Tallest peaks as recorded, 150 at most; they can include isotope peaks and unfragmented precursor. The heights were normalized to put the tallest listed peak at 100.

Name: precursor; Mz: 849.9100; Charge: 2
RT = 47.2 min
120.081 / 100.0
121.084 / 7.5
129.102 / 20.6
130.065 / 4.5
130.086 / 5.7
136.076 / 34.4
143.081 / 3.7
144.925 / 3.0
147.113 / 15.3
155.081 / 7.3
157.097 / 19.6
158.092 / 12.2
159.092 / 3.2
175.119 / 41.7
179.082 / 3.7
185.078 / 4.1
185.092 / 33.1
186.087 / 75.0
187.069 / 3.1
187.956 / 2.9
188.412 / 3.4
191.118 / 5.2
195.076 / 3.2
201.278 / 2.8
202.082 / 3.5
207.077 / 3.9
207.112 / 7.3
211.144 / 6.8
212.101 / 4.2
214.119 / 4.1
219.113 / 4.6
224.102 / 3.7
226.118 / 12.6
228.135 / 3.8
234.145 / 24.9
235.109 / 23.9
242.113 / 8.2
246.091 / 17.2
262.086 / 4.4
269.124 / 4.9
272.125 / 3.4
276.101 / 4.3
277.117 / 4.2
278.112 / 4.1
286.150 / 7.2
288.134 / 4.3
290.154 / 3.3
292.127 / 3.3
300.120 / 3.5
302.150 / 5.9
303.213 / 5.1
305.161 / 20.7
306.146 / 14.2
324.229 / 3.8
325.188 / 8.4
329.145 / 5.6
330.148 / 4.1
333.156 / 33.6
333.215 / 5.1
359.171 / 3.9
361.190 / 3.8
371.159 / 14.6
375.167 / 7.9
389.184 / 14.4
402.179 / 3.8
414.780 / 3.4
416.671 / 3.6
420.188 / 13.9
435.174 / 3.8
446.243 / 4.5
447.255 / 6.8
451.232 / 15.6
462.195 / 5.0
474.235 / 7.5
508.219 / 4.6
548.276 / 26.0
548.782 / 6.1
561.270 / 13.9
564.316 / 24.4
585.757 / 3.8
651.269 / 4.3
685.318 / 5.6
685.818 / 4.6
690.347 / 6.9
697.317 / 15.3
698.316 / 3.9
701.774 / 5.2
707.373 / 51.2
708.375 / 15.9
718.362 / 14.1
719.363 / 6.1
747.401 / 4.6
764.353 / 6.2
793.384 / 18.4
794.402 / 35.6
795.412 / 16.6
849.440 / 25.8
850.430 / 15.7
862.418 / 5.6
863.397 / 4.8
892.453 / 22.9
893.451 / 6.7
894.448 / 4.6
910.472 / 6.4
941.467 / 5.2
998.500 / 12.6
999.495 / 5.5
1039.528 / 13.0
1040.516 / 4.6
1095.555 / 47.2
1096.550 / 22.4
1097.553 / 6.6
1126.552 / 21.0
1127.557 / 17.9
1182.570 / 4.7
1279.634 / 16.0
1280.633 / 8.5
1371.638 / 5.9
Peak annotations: 120.081: imm F, 121.084: imm F M+1, 129.102: y1-18, 130.086: y1-17, 136.076: imm Y, 147.113: y1, 155.081: internal-PG, 157.097: internal-SP-28, 158.092: a2, 185.092: internal-SP, 186.087: b2, 191.118: internal-AF-28, 207.112: internal-FS-28, 214.119: internal-NV, 219.113: internal-AF, 224.102: internal-SPG-18, 234.145: y2, 235.109: internal-FS, 242.113: internal-SPG, 272.125: internal-SPS, 278.112: internal-YN, 288.134: internal-AFS-18, 292.127: internal-GFS, 302.150: internal-PGF, 305.161: a3, 306.146: internal-AFS, 333.156: b3, 333.215: y3, 375.167: internal-PYN, 389.184: internal-SPGF, 402.179: b4-18, 420.188: b4, 447.255: y4, 462.195: internal-SPYN, 474.235: internal-PYNV, 548.276: y10(2+), 548.782: y10(2+) M+1, 561.270: internal-PYNVS, 690.347: y6-17, 707.373: y6, 708.375: y6 M+1, 794.402: y7, 795.412: y7 M+1, 941.467: y8, 998.500: y9, 999.495: y9 M+1, 1095.555: y10, 1096.550: y10 M+1, 1097.553: y10 M+2, 1182.570: y11, 1279.634: y12, 1280.633: y12 M+1
Hits:
#1 (carb)-AAFSPSPGFSPYNVSK (confidence 99%)

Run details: In terms of species, the sample is from Homo sapiens. Recorded for this sample: material: lung tissue; clinical group: lung squamous cell carcinoma tumor; method: label-free LC-MS/MS, Q Exactive, basic reversed-phase fractionation; fraction: bRPLC fraction 12. Fragmentation used: HCD.